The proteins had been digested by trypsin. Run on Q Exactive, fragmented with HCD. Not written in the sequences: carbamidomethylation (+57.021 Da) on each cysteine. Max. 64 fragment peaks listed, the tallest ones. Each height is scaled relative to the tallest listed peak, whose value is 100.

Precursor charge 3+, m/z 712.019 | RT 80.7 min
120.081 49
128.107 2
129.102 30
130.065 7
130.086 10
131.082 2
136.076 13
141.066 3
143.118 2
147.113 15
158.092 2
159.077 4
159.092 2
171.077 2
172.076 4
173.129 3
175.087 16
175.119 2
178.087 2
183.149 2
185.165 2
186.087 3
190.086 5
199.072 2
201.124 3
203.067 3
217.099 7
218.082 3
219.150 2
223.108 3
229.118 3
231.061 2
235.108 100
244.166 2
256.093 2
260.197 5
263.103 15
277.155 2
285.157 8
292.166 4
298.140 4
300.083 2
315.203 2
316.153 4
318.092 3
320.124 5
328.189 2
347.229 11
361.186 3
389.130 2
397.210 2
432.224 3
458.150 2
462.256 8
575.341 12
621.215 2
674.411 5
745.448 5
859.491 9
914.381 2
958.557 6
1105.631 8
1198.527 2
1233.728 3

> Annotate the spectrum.
y1 +K	147.113
y2 +I	260.197
y3 +S	347.229
y4 +D	462.256
y5 +L	575.341
y6 +V	674.411
y7 +A	745.448
y8 +N	859.491
y9 +V	958.557
y10 +F	1105.631
y11 +K	1233.728
b2 +DF	263.103
b3 +G	320.124
y1-H2O	129.102
y1-NH3	130.086
a2	235.108
internal GT-CO	131.082
internal GT-H2O	141.066
internal NA-CO	158.092
internal GT	159.077
internal SI-CO	173.129
internal NA	186.087
internal SI	201.124
internal DS	203.067
internal LD	229.118
internal DD	231.061
internal VNA	285.157
internal YK	292.166
internal LDS-H2O	298.140
internal DDS-H2O	300.083
internal LDS	316.153
internal DDS	318.092
internal VLD	328.189
internal FVN	361.186
internal GTDD	389.130
internal FVNA	432.224
Imm-F	120.081
Imm-Y	136.076

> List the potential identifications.
  DFGTDDSYKFVNAVLDSIK, probability 99%

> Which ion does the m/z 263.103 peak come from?
m/z 263.103 is due to b2, that is, the first 2 residues (DF), charge 1+.

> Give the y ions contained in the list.
y1, y2, y3, y4, y5, y6, y7, y8, y9, y10 and y11.

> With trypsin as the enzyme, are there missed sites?
Yes, 1: after K9.

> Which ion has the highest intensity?
That's a2 at m/z 235.108, in other words the first 2 residues (DF), charge 1+, minus CO.